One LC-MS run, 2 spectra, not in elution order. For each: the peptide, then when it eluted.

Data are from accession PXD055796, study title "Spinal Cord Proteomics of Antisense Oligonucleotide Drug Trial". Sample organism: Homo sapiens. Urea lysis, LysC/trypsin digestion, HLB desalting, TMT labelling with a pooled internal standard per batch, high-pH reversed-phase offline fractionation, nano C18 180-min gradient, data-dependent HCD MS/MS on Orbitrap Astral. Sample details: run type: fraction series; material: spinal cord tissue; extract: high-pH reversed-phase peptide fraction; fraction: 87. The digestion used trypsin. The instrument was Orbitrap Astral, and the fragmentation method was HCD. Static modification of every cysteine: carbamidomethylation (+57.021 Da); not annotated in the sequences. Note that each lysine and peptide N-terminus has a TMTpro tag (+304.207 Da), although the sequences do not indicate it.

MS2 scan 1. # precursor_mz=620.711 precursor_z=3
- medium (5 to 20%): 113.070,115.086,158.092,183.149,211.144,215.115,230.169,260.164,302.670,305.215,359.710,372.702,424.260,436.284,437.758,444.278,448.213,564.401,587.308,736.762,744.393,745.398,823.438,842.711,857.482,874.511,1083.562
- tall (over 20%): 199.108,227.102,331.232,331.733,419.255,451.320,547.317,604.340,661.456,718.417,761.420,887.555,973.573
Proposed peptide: NQGR(+0.98)IVPEPLK (good)
Labelled peaks: y3 = 661.456 | y5 = 887.555 | y1 = 451.320 | b4 = 761.420 | b3 = 604.340 | int PE = 227.102 | int PE-CO = 199.108 | b2 = 547.317 | b6 = 973.573 | b1 = 419.255 | y3²⁺ = 331.232 | b4-NH3²⁺ = 372.702 | y2 = 564.401 | intact tag = 305.215 | b5 = 874.511 | int PL = 211.144 | int PL-CO = 183.149 | y5²⁺ = 444.278 | b3-NH3 = 587.308 | b4-NH3 = 744.393 | int GR(+0.98) = 215.115 | b5²⁺ = 437.758 | b5-NH3 = 857.482
Elution time: 6.7 minutes

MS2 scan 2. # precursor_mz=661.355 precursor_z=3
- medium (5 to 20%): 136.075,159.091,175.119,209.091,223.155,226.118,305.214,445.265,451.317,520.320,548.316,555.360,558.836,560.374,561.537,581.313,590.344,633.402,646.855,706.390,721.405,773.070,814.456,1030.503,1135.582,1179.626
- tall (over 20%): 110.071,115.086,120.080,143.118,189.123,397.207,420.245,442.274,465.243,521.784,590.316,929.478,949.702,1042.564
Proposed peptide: HLQMDIHIFEPQGI (firm)
Labelled peaks: immonium H = 110.071 | b7²⁺ = 590.316 | b6 = 1042.564 | b5²⁺ = 465.243 | b1 = 442.274 | b5 = 929.478 | immonium F = 120.080 | y2 = 189.123 | b6²⁺ = 521.784 | y4-NH3 = 397.207 | b2 = 555.360 | b7 = 1179.626 | intact tag = 305.214 | b7-H2O²⁺ = 581.313 | b8²⁺ = 646.855 | int PQ = 226.118 | b4 = 814.456
Elution time: 11.5 minutes